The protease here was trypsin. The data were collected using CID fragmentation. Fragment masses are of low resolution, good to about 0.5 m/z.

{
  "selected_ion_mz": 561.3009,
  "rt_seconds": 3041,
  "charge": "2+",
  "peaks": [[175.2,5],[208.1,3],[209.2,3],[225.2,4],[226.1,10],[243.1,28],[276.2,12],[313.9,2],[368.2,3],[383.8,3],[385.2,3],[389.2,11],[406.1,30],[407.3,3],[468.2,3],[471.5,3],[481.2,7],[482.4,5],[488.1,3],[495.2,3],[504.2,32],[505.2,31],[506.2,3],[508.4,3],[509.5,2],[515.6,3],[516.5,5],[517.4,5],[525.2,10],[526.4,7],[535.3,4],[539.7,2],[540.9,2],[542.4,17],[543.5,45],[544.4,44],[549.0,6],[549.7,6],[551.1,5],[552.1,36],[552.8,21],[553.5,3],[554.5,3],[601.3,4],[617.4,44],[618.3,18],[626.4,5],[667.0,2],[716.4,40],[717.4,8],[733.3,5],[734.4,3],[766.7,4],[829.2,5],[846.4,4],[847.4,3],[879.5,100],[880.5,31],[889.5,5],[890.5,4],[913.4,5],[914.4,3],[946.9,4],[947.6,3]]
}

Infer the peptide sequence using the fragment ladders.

Precursor at m/z 561.3009 and 2+, hence neutral mass 1120.587 Da.

y ladder from the C-terminus, baseline water + proton = 19.018:
y1 175.2: +156.2 = R
y2 276.2: +101.0 = T
y3 389.2: +113.0 = L/I
y4 504.2: +115.0 = D
y5 617.4: +113.2 = L/I
y6 716.4: +99.0 = V
y7 879.5: +163.1 = Y
From the end of the y ladder to the whole peptide (MH+): 242.1 = a gap that could be E + L/I, or K/Q + N

The b-ion series, read from the N-terminus, with a start of 1.007 (one proton):
b2 243.1: +242.1 = a gap that could be E + L/I, or K/Q + N
b3 406.1: +163.0 = Y
b5 618.3: +212.2 = a gap that could be D + P, or L/I + V
b6 733.3: +115.0 = D
b7 846.4: +113.1 = L/I
From the last b ion to the whole peptide (MH+ - H2O): 257.2 = a gap that could be A + W, or E + K/Q, or R + T

Partial sequence: <gap 242.1>YVLDLTR. L is written for L/I.

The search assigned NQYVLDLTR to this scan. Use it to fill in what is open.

NQ weighs 242.102, for the gap of 242.1.
Peptide mass: 1120.588 Da (calculated).

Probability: 99%
Fragment matches: 175.2: y1; 276.2: y2; 389.2: y3; 504.2: y4; 617.4: y5; 716.4: y6; 879.5: y7; 243.1: b2; 406.1: b3; 618.3: b5; 733.3: b6; 846.4: b7; 226.1: b2-17; 601.3: b5-17; 552.1: prec-18(2+); 407.3: b3 isotope; 717.4: y6 isotope; 734.4: b6 isotope; 847.4: b7 isotope; 880.5: y7 isotope